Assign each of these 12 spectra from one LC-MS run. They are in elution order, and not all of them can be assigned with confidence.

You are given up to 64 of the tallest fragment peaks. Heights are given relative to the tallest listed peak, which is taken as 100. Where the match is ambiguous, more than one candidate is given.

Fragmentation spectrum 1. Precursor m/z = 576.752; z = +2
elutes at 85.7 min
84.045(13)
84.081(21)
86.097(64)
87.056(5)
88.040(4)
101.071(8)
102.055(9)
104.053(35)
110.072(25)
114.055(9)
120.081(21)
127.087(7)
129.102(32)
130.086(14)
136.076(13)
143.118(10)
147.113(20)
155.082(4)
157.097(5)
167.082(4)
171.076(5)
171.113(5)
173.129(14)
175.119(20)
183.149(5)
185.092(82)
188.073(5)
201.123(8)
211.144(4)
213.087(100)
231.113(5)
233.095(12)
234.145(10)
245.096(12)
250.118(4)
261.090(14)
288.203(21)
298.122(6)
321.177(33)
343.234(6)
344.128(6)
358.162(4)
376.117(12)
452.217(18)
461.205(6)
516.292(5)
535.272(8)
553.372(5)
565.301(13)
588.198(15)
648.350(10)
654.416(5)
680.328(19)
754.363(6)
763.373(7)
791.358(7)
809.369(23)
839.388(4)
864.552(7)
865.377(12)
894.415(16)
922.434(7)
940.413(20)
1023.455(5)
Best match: (+26.02)-ADMEDLMSSK - 0.90
Theoretical neutral mass: 1151.4839 Da
Neutral mass: 1151.489 Da
Identified fragments:
| m/z | ion |
|---|---|
| 147.11 | y1 +K |
| 234.15 | y2 +S |
| 321.18 | y3 +S |
| 452.22 | y4 +M |
| 565.30 | y5 +L |
| 680.33 | y6 +D |
| 809.37 | y7 +E |
| 940.41 | y8 +M |
| 213.09 | b2 +(+26.02)-AD |
| 344.13 | b3 +M |
| 588.20 | b5 +ED |
| 129.10 | y1-H2O |
| 130.09 | y1-NH3 |
| 791.36 | y7-H2O |
| 185.09 | a2 |
| 233.10 | int ME-CO |
| 261.09 | int ME |
| 358.16 | int EDL |
| 376.12 | int DME |
| 84.05 | E-H2O immonium |
| 84.08 | K-NH3 immonium |
| 86.10 | L/I immonium |
| 88.04 | D immonium |
| 102.06 | E immonium |
| 104.05 | M immonium |

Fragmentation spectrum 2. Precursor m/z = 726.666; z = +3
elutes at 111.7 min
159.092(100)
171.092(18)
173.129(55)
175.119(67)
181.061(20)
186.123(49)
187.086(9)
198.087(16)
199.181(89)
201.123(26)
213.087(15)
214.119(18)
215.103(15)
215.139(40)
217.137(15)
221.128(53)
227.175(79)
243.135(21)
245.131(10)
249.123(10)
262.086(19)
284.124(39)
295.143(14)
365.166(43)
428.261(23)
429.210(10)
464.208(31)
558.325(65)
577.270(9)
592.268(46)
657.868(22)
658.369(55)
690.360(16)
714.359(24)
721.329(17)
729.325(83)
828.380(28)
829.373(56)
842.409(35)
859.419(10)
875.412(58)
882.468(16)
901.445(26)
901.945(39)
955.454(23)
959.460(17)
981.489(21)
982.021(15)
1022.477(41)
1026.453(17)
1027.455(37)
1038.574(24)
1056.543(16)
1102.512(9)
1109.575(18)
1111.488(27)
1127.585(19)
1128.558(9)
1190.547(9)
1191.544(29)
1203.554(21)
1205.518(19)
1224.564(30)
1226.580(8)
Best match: NM(+15.99)DPLNDNVATLLHQSSDR, carrying a sodium ion in place of a proton (+21.982 Da) at an undetermined site - 0.90
Neutral mass: 2176.976 Da
Identified fragments:
| m/z | ion |
|---|---|
| 175.12 | y1 +R |
| 464.21 | y4 +SSD |
| 592.27 | y5 +Q |
| 729.33 | y6 +H |
| 365.17 | y6^2+ |
| 842.41 | y7 +L |
| 1056.54 | y9 +TL |
| 1127.59 | y10 +A |
| 901.45 | y16^2+ |
| 262.09 | b2 +NM(+15.99) |
| 1109.58 | y10-H2O |
| 198.09 | b2-CH4SO |
| 901.95 | y16^2+ M+1 |

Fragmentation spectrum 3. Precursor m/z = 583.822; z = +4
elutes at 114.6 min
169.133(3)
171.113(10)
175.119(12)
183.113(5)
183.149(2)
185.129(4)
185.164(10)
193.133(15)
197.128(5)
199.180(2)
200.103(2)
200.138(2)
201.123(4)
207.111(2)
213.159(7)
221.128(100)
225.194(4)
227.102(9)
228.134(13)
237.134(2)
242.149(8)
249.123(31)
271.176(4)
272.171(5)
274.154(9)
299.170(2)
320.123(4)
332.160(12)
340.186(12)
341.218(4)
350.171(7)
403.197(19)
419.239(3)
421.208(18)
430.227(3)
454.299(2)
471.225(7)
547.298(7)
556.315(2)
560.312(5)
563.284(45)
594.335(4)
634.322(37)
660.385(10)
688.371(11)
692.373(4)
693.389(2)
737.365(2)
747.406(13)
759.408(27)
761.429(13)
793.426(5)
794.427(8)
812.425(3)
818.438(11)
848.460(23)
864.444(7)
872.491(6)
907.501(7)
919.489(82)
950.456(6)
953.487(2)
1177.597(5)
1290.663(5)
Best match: GLGAVILVHAEN(+0.98)GDLIAQEQKR - 0.70
Neutral mass: 2331.259 Da
Identified fragments:
| m/z | ion |
|---|---|
| 175.12 | y1 +R |
| 560.31 | y4 +EQK |
| 688.37 | y5 +Q |
| 759.41 | y6 +A |
| 872.49 | y7 +I |
| 171.11 | b2 +GL |
| 228.13 | b3 +G |
| 299.17 | b4 +A |
| 200.14 | a3 |
| 271.18 | a4 |

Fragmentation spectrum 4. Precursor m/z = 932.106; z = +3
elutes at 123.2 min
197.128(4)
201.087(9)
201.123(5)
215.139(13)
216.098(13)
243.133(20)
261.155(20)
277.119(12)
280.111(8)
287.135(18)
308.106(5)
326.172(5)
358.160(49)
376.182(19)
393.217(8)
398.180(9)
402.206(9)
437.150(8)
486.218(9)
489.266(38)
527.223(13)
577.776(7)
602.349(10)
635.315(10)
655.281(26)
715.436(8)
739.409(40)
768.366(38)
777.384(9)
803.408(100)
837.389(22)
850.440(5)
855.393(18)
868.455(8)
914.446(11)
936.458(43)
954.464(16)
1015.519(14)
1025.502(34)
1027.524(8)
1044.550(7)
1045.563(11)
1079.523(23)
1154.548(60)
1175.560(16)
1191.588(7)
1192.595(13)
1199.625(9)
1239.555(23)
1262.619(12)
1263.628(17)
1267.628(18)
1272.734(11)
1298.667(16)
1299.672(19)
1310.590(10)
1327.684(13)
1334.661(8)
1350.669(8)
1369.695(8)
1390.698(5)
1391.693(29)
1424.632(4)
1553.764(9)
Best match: AYHE(+14.02)QLTVAEITNAC(+57.02)FEPANQM(+15.99)VK - 0.35
Neutral mass: 2793.296 Da
Identified fragments:
| m/z | ion |
|---|---|
| 393.22 | y3 +M(+15.99)VK |
| 635.32 | y5 +NQ |
| 803.41 | y7 +PA |
| 402.21 | y7^2+ |
| 1079.52 | y9 +FE |
| 1239.56 | y10 +C(+57.02) |
| 1310.59 | y11 +A |
| 1424.63 | y12 +N |
| 1027.52 | b9 |
| 739.41 | y7-CH4SO |
| 868.46 | y8-CH4SO |
| 914.45 | y8-H2O |
| 1015.52 | y9-CH4SO |
| 1175.56 | y10-CH4SO |

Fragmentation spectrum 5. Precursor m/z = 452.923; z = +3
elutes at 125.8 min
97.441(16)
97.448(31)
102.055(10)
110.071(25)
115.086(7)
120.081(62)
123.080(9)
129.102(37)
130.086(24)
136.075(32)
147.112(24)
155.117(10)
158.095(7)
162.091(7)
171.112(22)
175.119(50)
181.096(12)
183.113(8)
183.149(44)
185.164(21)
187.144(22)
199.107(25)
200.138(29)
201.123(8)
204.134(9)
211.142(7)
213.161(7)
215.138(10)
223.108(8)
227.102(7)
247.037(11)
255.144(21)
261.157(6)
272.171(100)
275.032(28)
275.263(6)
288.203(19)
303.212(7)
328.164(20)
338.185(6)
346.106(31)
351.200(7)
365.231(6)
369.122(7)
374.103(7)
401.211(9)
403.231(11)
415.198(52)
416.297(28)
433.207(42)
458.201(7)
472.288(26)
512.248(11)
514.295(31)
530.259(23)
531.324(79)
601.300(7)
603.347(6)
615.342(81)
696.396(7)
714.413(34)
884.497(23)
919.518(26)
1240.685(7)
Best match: (+26.02)-ATFSPIVTLEPR - 0.90
Theoretical neutral mass: 1355.7449 Da
Neutral mass: 1355.747 Da
Identified fragments:
| m/z | ion |
|---|---|
| 175.12 | y1 +R |
| 272.17 | y2 +P |
| 401.21 | y3 +E |
| 514.30 | y4 +L |
| 615.34 | y5 +T |
| 714.41 | y6 +V |
| 199.11 | b2 +(+26.02)-AT |
| 433.21 | b4 +FS |
| 530.26 | b5 +P |
| 255.14 | y2-NH3 |
| 696.40 | y6-H2O |
| 181.10 | b2-H2O |
| 328.16 | b3-H2O |
| 415.20 | b4-H2O |
| 512.25 | b5-H2O |
| 171.11 | a2 |
| 183.11 | int VT-H2O |
| 183.15 | int PI-CO |
| 185.16 | int IV-CO |
| 187.14 | int TL-CO |
| 201.12 | int VT |
| 211.14 | int PI |
| 213.16 | int IV |
| 215.14 | int TL |
| 227.10 | int EP |
| 102.06 | E immonium |
| 120.08 | F immonium |

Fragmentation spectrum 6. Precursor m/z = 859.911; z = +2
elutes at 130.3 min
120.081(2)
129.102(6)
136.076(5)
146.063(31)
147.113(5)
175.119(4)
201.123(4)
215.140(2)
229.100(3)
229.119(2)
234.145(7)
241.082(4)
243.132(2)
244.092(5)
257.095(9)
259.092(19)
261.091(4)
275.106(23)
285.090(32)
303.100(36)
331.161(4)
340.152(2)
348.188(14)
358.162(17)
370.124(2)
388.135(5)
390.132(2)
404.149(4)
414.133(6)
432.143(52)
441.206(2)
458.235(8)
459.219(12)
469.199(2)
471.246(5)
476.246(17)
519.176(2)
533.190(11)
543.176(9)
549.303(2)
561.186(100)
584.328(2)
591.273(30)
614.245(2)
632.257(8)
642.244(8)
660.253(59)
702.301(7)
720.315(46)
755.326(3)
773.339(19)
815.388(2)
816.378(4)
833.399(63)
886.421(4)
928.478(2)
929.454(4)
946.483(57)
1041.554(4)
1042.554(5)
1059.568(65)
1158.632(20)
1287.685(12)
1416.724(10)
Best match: (+42.01)-MEEEVLLLEDQNSK - 0.75
Neutral mass: 1717.807 Da
Identified fragments:
| m/z | ion |
|---|---|
| 147.11 | y1 +K |
| 234.15 | y2 +S |
| 348.19 | y3 +N |
| 476.25 | y4 +Q |
| 591.27 | y5 +D |
| 720.32 | y6 +E |
| 833.40 | y7 +L |
| 946.48 | y8 +L |
| 1059.57 | y9 +L |
| 1158.63 | y10 +V |
| 1287.69 | y11 +E |
| 1416.72 | y12 +E |
| 303.10 | b2 +(+42.01)-ME |
| 432.14 | b3 +E |
| 561.19 | b4 +E |
| 660.25 | b5 +V |
| 773.34 | b6 +L |
| 886.42 | b7 +L |
| 129.10 | y1-H2O |
| 331.16 | y3-NH3 |
| 458.24 | y4-H2O |
| 459.22 | y4-NH3 |
| 702.30 | y6-H2O |
| 815.39 | y7-H2O |
| 816.38 | y7-NH3 |
| 928.48 | y8-H2O |
| 929.45 | y8-NH3 |
| 1041.55 | y9-H2O |
| 285.09 | b2-H2O |
| 414.13 | b3-H2O |
| 543.18 | b4-H2O |
| 642.24 | b5-H2O |
| 755.33 | b6-H2O |
| 146.06 | a1 |
| 275.11 | a2 |
| 404.15 | a3 |
| 533.19 | a4 |
| 632.26 | a5 |
| 201.12 | int EV-CO |
| 215.14 | int LE-CO |
| 229.12 | int EV |
| 241.08 | int EE-H2O |
| 243.13 | int LE |
| 244.09 | int DQ |
| 259.09 | int EE |
| 340.15 | int EEV-H2O |
| 358.16 | int EEV |
| 370.12 | int EEE-H2O |
| 388.14 | int EEE |
| 471.25 | int EEVL |

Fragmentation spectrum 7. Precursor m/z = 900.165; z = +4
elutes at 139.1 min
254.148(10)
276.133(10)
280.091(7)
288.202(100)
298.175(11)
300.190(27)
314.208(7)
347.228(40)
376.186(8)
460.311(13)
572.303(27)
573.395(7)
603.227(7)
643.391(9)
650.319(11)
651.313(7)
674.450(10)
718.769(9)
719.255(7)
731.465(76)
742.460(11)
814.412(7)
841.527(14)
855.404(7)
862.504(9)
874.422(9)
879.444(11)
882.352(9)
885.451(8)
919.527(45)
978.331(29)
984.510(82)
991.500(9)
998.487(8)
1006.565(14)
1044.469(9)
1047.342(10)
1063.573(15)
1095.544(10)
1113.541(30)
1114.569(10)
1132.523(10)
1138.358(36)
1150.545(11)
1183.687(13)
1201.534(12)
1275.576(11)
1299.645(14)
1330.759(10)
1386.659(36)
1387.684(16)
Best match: (+42.01)-KEC(+57.02)ENC(+57.02)DC(+57.02)LQGFQLTHSLGGGTGSGMGTLLISK - 0.35
Neutral mass: 3596.631 Da
Identified fragments:
| m/z | ion |
|---|---|
| 347.23 | y3 +ISK |
| 460.31 | y4 +L |
| 573.40 | y5 +L |
| 674.45 | y6 +T |
| 731.47 | y7 +G |
| 862.50 | y8 +M |
| 919.53 | y9 +G |
| 1006.57 | y10 +S |
| 1063.57 | y11 +G |
| 978.33 | b7 |
| 1138.36 | b8 +C(+57.02) |
| 718.77 | b11^2+ +LQG |
| 314.21 | int LIS |

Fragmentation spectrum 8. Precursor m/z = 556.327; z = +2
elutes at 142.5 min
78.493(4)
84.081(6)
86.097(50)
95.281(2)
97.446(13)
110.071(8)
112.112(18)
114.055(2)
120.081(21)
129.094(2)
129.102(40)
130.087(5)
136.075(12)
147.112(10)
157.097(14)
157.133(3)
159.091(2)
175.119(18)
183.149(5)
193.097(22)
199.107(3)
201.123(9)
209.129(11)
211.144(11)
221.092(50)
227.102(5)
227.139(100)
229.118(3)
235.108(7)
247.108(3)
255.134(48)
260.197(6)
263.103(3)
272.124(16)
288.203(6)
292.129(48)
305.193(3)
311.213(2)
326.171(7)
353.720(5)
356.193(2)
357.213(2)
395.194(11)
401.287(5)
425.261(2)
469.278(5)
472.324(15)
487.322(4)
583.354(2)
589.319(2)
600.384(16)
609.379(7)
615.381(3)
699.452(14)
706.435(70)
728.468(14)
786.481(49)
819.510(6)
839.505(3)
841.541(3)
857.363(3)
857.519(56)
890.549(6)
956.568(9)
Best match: (+26.02)-DLASVQALLR - 0.65
Neutral mass: 1110.639 Da
Identified fragments:
| m/z | ion |
|---|---|
| 175.12 | y1 +R |
| 288.20 | y2 +L |
| 401.29 | y3 +L |
| 472.32 | y4 +A |
| 600.38 | y5 +Q |
| 699.45 | y6 +V |
| 786.48 | y7 +S |
| 857.52 | y8 +A |
| 255.13 | b2 +(+26.02)-DL |
| 326.17 | b3 +A |
| 583.35 | y5-NH3 |
| 839.51 | y8-H2O |
| 395.19 | b4-H2O |
| 114.06 | a1 |
| 227.14 | a2 |
| 86.10 | L/I immonium |

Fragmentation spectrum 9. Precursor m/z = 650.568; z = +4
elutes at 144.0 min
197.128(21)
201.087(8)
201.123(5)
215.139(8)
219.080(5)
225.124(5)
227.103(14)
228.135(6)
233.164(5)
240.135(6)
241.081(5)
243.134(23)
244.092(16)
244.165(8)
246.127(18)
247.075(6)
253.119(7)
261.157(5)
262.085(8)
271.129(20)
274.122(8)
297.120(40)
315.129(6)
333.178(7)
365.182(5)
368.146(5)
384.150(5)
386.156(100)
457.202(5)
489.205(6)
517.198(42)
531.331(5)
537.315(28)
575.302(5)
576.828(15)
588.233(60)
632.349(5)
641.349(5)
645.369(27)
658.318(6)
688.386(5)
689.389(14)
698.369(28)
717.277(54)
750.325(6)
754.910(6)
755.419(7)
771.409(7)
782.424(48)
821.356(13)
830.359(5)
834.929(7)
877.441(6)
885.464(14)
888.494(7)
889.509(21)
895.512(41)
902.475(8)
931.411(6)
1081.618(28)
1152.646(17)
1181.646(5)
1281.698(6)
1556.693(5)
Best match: (+42.01)-VEDMAELTC(+57.02)LNEASVLHNLKDR - 0.90
Formula: C108H179N31O39S2
Theoretical neutral mass: 2598.2418 Da
Neutral mass: 2598.243 Da
Identified fragments:
| m/z | ion |
|---|---|
| 531.33 | y4 |
| 645.37 | y5 +N |
| 782.42 | y6 +H |
| 895.51 | y7 +L |
| 1081.62 | y9 +SV |
| 1152.65 | y10 +A |
| 576.83 | y10^2+ |
| 1281.70 | y11 +E |
| 641.35 | y11^2+ |
| 698.37 | y12^2+ +N |
| 754.91 | y13^2+ +L |
| 834.93 | y14^2+ +C(+57.02) |
| 885.46 | y15^2+ +T |
| 271.13 | b2 +(+42.01)-VE |
| 386.16 | b3 +D |
| 517.20 | b4 +M |
| 588.23 | b5 +A |
| 717.28 | b6 +E |
| 830.36 | b7 +L |
| 931.41 | b8 +T |
| 632.35 | y11-H2O^2+ |
| 253.12 | b2-H2O |
| 368.15 | b3-H2O |
| 243.13 | a2 |
| 489.21 | a4 |
| 197.13 | int LT-H2O |
| 201.09 | int AE |
| 215.14 | int LT |
| 219.08 | int DM-CO |
| 228.14 | int LN |
| 244.09 | int NE |
| 246.13 | int C(+57.02)L-CO |
| 247.08 | int DM |
| 262.09 | int TC(+57.02) |
| 274.12 | int C(+57.02)L |
| 297.12 | int NEA-H2O |
| 315.13 | int NEA |

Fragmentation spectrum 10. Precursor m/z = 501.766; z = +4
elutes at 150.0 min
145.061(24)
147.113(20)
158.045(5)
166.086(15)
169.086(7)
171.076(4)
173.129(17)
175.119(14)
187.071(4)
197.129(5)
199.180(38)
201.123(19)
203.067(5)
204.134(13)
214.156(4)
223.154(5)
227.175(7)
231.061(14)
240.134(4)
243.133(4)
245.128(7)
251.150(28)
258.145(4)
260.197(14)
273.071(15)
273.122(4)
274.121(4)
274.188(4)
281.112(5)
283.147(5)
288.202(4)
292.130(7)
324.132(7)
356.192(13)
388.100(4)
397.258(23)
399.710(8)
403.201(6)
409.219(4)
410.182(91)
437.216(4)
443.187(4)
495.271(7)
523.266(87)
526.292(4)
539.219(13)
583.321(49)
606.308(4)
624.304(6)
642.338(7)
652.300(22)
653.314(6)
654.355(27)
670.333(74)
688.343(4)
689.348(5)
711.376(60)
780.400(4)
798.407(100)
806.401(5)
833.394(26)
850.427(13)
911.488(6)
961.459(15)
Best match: (+43.01)-TFHIFYQLLSGAGEHLK - 0.85
Formula: C94H138N24O25
Theoretical neutral mass: 2003.0265 Da
Neutral mass: 2003.035 Da
Identified fragments:
| m/z | ion |
|---|---|
| 147.11 | y1 +K |
| 260.20 | y2 +L |
| 397.26 | y3 +H |
| 526.29 | y4 +E |
| 583.32 | y5 +G |
| 654.36 | y6 +A |
| 711.38 | y7 +G |
| 356.19 | y7^2+ |
| 798.41 | y8 +S |
| 399.71 | y8^2+ |
| 911.49 | y9 +L |
| 145.06 | b1 +(+43.01)-T |
| 292.13 | b2 +F |
| 689.35 | b5 +HIF |
| 780.40 | y8-H2O |
| 274.12 | b2-H2O |
| 240.13 | int LSG-H2O |
| 258.15 | int LSG |
| 324.13 | int GEH |
| 437.22 | int GEHL |

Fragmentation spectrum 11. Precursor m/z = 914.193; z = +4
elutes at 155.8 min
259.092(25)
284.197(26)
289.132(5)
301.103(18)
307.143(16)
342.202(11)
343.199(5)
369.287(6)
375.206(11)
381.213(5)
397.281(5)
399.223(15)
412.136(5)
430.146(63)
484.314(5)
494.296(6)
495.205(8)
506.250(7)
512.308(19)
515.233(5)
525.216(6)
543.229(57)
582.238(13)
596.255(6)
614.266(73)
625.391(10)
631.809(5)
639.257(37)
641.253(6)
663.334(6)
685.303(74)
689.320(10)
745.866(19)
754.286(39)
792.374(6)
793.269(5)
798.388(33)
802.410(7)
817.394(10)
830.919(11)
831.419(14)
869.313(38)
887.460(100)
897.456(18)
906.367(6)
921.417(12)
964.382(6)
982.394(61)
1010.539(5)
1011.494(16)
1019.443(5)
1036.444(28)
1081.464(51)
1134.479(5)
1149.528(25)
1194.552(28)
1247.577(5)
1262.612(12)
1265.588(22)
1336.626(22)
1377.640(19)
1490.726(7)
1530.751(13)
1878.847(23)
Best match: SYFPPKGYAFLLFQEESSVQALIDAC(+57.02)IEEDGK isolated at M+2 - 0.20 / SYFPPKGYAFLLFQEESSVQALIDAC(+57.02)LEEDGK isolated at M+2 - 0.20 / SYFPPKGYAFLLFQEESSVQ(+0.98)ALIDAC(+57.02)IEEDGK isolated at M+1 - 0.10 / SYFPPKGYAFLLFQ(+0.98)EESSVQALIDAC(+57.02)IEEDGK isolated at M+1 - 0.05
Neutral mass: 3652.743 Da (M+2 peak)
Identified fragments, taking the likeliest candidate:
| m/z | ion |
|---|---|
| 289.13 | y5^2+ |
| 921.42 | y8 +AC(+57.02)I |
| 1036.44 | y9 +D |
| 1149.53 | y10 +I |
| 1262.61 | y11 +L |
| 631.81 | y11^2+ |
| 1530.75 | y27^2+ |
| 1011.49 | b9 |
| 506.25 | b9^2+ |

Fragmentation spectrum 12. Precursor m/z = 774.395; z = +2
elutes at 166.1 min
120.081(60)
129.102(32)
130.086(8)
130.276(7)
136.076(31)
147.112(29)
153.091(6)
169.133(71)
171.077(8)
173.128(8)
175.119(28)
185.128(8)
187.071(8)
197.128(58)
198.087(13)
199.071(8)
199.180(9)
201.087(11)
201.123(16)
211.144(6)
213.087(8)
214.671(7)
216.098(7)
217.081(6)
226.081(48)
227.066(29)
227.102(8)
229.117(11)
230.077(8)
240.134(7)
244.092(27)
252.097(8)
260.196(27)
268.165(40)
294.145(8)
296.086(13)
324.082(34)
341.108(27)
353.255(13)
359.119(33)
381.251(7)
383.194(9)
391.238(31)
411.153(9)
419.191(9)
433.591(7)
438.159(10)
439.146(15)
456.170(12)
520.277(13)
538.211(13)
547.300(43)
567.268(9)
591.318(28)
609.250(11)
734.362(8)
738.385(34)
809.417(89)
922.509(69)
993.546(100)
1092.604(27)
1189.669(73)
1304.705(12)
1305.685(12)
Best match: (+42.01)-SNDPVALAFAEMLK - 0.55
Neutral mass: 1546.775 Da
Identified fragments:
| m/z | ion |
|---|---|
| 147.11 | y1 +K |
| 260.20 | y2 +L |
| 391.24 | y3 +M |
| 520.28 | y4 +E |
| 591.32 | y5 +A |
| 738.39 | y6 +F |
| 809.42 | y7 +A |
| 922.51 | y8 +L |
| 993.55 | y9 +A |
| 1092.60 | y10 +V |
| 1189.67 | y11 +P |
| 1304.71 | y12 +D |
| 244.09 | b2 +(+42.01)-SN |
| 359.12 | b3 +D |
| 456.17 | b4 +P |
| 129.10 | y1-H2O |
| 130.09 | y1-NH3 |
| 226.08 | b2-H2O |
| 227.07 | b2-NH3 |
| 341.11 | b3-H2O |
| 438.16 | b4-H2O |
| 439.15 | b4-NH3 |
| 538.21 | b5-NH3 |
| 609.25 | b6-NH3 |
| 216.10 | a2 |
| 169.13 | int PV-CO |
| 185.13 | int AL |
| 197.13 | int PV |
| 201.09 | int AE |
| 213.09 | int DP |
| 230.08 | int ND |
| 268.17 | int PVA |
| 381.25 | int PVAL |
| 383.19 | int DPVA |
| 419.19 | int AFAE |
| 120.08 | F immonium |

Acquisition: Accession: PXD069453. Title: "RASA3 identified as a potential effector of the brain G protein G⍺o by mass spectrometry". Species sampled: Mus musculus. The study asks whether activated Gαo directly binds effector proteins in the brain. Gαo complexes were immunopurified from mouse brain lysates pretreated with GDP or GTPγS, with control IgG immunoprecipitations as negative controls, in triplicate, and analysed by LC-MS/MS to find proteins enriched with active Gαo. Whole brain lysate pretreated with GDP or GTPγS; anti-Gαo or control IgG crosslinked-bead IP; short SDS-PAGE gel plug, in-gel trypsin digestion; nanoACQUITY UPLC C18, Q Exactive Plus DDA HCD. Sample conditions: material: whole brain lysate immunoprecipitate; treatment: anti-Gαo IP, GDP; dose: 100 µM nucleotide; extract: gel plug in-gel tryptic digest. enzyme=trypsin. Spectra were recorded on Q Exactive Plus using HCD fragmentation.